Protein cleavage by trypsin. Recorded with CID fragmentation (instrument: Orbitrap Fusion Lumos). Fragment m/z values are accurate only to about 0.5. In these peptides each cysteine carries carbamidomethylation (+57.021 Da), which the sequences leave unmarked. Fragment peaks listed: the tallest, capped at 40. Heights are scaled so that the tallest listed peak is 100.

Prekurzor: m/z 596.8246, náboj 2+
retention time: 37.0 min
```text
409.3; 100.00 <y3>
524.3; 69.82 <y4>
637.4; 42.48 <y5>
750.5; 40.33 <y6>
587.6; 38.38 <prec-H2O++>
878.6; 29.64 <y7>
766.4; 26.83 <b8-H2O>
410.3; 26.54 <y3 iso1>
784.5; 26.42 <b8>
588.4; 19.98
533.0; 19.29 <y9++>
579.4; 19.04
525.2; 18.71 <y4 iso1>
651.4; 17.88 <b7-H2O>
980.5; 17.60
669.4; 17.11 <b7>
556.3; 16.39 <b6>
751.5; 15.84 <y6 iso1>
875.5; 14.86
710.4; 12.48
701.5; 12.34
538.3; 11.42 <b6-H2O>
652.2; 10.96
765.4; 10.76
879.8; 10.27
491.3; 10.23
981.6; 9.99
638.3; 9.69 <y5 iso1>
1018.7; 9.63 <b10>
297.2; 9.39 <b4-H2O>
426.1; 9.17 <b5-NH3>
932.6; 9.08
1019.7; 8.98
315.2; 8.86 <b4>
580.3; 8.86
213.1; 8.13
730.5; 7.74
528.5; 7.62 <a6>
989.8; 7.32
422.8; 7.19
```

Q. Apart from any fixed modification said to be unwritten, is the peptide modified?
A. None.

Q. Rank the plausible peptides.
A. GASVQLLDPHR
How sure: secure